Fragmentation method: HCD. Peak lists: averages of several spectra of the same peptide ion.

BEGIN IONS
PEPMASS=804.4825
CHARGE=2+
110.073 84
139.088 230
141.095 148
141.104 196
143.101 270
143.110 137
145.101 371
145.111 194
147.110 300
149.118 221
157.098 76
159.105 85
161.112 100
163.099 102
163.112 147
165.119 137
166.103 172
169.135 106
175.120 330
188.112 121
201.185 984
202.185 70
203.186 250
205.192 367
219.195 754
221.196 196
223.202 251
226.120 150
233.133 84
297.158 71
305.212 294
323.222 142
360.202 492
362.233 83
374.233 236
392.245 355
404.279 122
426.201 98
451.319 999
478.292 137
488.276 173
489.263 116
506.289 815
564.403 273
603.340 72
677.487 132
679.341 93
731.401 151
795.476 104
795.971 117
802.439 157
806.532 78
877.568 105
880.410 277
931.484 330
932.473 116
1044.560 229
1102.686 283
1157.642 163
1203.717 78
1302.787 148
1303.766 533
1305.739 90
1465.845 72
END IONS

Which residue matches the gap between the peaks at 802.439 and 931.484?
The match is glutamate (E): gap 129.045, residue mass 129.043.

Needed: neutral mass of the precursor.
Result 1606.950 Da; calc: (m/z − 1.00728) × 2.

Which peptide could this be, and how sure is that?
1. (+304.21)-SNPQAELIK(+304.21) 0.99

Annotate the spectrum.
451.319 y1+ +K(+304.21)
564.403 y2+ +I
677.487 y3+ +L
806.532 y4+ +E
877.568 y5+ +A
1102.686 y7+ +PQ
392.245 b1+ +(+304.21)-S
506.289 b2+ +N
603.340 b3+ +P
731.401 b4+ +Q
802.439 b5+ +A
931.484 b6+ +E
1044.560 b7+ +L
1157.642 b8+ +I
488.276 b2-H2O+
489.263 b2-NH3+
478.292 a2+
795.476 precursor-H2O++
795.971 precursor-NH3++
297.158 internal-PQA
426.201 internal-PQAE
305.212 cleaved tag
932.473 b6+ isotope

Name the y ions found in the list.
y1, y2, y3, y4, y5 and y7.

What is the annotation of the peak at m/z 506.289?
Ion: b2+. m/z: 506.289. Corresponds to the first 2 residues (SN), charge 1+.

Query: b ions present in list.
b1, b2, b3, b4, b5, b6, b7 and b8.

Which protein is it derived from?
Glutamate 5-kinase (proB, P0A7B5), residues 181 to 189.